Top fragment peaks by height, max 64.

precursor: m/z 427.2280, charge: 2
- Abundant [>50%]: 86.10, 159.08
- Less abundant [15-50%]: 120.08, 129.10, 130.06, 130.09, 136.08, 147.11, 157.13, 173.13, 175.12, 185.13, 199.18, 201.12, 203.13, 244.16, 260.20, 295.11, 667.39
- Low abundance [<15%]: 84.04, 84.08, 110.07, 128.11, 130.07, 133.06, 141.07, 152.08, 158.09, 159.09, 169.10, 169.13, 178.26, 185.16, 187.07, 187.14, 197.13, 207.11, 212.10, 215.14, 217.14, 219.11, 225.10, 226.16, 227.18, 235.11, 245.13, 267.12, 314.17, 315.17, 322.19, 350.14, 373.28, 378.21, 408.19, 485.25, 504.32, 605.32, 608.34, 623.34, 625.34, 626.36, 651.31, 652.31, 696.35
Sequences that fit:
  DAYMLIK, 98%
Monoisotopic mass: 852.4415 Da; Precursor error: -0.1 ppm; Backbone bonds with an ion: 5 of 6; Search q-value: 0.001; Observed mass: 852.441 Da
Peak assignments: 147.11 y1; 260.20 y2; 373.28 y3; 504.32 y4; 667.39 y5; 187.07 b2; 350.14 b3; 129.10 y1-H2O; 130.09 y1-NH3; 159.08 a2; 408.19 int(YML); 84.08 imm. K-NH3; 86.10 imm. L/I; 136.08 imm. Y

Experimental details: Experimental condition: organism: Saccharomyces cerevisiae. The proteins were cleaved with trypsin. Fragmentation was done with HCD.